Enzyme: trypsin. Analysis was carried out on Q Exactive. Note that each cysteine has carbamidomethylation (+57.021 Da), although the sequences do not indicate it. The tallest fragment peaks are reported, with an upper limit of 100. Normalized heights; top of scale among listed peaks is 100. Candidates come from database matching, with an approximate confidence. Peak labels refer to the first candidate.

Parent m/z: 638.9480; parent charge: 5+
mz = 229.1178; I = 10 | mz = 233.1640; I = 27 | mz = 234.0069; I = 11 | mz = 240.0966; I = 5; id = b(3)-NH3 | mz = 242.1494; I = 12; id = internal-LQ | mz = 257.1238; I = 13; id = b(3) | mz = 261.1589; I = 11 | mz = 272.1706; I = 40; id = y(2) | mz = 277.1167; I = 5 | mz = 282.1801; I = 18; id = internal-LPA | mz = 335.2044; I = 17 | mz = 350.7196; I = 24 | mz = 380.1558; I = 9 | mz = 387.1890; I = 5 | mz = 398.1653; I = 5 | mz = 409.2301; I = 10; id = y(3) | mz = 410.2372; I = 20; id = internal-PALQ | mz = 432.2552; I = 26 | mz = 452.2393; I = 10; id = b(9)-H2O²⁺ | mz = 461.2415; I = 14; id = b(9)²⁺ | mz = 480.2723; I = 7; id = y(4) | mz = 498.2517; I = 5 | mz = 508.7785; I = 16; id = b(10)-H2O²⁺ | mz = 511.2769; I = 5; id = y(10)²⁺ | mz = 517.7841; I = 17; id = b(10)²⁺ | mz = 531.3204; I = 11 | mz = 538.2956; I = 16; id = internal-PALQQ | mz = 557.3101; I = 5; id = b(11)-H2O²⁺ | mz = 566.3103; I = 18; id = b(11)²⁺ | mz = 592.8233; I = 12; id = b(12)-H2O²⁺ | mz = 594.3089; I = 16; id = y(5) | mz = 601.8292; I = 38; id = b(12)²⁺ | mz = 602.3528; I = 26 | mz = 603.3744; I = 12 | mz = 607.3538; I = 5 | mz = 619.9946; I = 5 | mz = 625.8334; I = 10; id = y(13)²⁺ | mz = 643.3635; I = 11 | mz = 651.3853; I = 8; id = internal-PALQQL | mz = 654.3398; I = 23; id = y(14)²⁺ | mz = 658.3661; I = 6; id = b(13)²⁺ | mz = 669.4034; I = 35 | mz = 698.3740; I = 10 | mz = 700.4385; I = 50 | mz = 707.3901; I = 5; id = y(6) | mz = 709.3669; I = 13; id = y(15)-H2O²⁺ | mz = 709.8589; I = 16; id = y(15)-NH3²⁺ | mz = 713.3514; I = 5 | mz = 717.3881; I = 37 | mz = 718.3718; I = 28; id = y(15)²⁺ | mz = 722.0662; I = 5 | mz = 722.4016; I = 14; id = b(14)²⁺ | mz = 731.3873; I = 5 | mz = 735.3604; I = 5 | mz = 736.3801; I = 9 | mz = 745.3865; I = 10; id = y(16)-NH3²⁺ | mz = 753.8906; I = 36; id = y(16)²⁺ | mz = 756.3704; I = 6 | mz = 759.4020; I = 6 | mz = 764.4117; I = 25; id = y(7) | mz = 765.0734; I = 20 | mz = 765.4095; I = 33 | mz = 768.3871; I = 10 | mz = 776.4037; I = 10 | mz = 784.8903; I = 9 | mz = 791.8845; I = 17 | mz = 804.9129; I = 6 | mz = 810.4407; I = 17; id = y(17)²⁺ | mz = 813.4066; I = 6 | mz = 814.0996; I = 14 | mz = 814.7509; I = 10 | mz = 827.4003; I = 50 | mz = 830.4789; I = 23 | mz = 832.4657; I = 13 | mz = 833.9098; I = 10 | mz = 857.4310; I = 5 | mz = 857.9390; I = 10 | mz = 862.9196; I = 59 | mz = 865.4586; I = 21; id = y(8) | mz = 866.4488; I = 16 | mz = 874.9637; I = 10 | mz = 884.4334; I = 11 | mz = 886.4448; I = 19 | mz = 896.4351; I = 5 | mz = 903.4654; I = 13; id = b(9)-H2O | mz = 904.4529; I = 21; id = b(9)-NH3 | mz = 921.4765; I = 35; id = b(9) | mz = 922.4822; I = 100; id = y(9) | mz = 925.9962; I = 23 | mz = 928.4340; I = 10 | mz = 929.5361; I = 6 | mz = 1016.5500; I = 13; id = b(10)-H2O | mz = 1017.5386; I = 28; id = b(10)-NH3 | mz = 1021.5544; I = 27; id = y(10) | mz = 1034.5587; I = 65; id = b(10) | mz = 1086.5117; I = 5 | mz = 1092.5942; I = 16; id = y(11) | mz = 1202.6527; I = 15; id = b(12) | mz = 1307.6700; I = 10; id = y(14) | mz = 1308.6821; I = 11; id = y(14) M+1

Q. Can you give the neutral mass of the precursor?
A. By the relation M = (m/z − 1.00728) × 5, M is 3189.704 Da.

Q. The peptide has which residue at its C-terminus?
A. R (arginine).

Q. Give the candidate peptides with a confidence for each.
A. QAGVHIESVLPALQQLAQGGTAVGTGINAHPR, 0.99

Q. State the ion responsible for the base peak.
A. For m/z 922.4822, the assignment is y(9): the last 9 residues (GTGINAHPR), charge 1+.